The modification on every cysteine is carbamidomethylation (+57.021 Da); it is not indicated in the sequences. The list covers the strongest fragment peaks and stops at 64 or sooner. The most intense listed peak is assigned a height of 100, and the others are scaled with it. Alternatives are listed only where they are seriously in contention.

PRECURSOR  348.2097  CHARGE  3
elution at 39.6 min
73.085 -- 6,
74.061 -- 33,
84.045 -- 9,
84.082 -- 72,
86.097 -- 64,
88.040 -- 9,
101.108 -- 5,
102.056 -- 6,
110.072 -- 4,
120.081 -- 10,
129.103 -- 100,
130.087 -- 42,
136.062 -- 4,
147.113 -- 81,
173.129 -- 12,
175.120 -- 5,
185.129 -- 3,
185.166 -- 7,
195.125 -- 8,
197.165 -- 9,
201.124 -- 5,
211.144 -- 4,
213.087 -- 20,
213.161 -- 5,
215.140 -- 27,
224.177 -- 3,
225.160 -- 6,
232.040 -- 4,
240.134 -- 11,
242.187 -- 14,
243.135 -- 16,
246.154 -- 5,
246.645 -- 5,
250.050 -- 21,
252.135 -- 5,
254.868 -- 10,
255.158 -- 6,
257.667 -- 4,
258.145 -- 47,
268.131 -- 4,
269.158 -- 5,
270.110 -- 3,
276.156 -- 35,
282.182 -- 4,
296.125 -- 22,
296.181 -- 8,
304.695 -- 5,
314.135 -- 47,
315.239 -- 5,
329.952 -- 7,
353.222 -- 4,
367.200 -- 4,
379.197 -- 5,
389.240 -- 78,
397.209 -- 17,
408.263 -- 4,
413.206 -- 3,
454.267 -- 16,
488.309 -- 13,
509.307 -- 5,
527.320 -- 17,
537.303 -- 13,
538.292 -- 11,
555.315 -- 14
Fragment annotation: y1-H2O at 129.103; y1 at 147.113; y3 at 389.240; immonium K-NH3 at 84.082; immonium L/I at 86.097; internal-PDT at 314.135; y2-H2O at 258.145; y1-NH3 at 130.087; y2 at 276.156; y1++ at 74.061; internal-LE-CO at 215.140; internal-PDT-H2O at 296.125; internal-PD at 213.087; a5 at 527.320; b4 at 454.267; internal-LE at 243.135; b5 at 555.315; b2 at 242.187; b5-H2O at 537.303; y4 at 488.309; internal-TV-CO at 173.129; b5-NH3 at 538.292; immonium E-H2O at 84.045; immonium D at 88.040; y3++ at 195.125; internal-VL-CO at 185.166; immonium E at 102.056; b2-NH3 at 225.160; a1 at 101.108; b5-H2O++ at 269.158; internal-TV at 201.124; internal-VL at 213.161; internal-IP at 211.144; internal-PDTV at 413.206; b2-H2O at 224.177
Best match: KIPDTVLEK 99%
Theoretical neutral mass: 1041.6070 Da
Share of listed intensity explained: 82%
Bond coverage: 6 of 8
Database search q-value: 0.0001

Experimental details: Sampled organism(s): Homo sapiens. The sample: time: 7 h; method: label-free. Digestion protease: trypsin. The fragmentation method was HCD.